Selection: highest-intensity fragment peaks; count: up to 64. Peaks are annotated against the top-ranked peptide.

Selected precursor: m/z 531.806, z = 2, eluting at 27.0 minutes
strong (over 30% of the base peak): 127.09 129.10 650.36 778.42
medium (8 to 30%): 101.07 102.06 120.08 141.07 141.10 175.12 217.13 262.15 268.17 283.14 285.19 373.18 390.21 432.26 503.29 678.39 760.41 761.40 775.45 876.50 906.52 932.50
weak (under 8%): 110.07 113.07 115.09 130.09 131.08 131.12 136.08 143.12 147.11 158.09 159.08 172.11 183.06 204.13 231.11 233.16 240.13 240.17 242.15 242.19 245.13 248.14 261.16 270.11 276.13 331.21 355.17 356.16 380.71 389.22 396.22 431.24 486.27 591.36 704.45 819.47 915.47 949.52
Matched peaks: 175.12 y1+ +R; 262.15 y2+ +S; 390.21 y3+ +Q; 503.29 y4+ +L; 650.36 y5+ +F; 778.42 y6+ +Q; 906.52 y7+ +K; 285.19 b2+ +(carb)-IK; 158.09 y1-NH3+; 373.18 y3-NH3+; 486.27 y4-NH3+; 760.41 y6-H2O+; 761.40 y6-NH3+; 380.71 y6-H2O++; 268.17 b2-NH3+; 396.22 b3-NH3+; 129.10 a1+; 233.16 int FL-CO; 242.15 int LQ; 248.14 int QF-CO; 261.16 int FL; 276.13 int QF; 389.22 int QFL; 101.07 imm(Q); 120.08 imm(F)
Interpretation: (carb)-IKQFLQSR (99%)
PTMs: carbamylation on the N-terminus
Monoisotopic mass: 1061.5982 Da
Bonds covered: 7 of 7
Species: Homo sapiens
Measured neutral mass: 1061.597 Da
Residues whose order the peaks leave open: none

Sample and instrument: Taxon: Homo sapiens. Sample conditions: clinical group: histologically normal; time: adult; material: CD4+ T cells; extract: SDS-PAGE gel protein fractionation; method: gel fractionation, LTQ Orbitrap Velos; fraction: 33. The sample was digested using trypsin. Note that fragmentation was by HCD.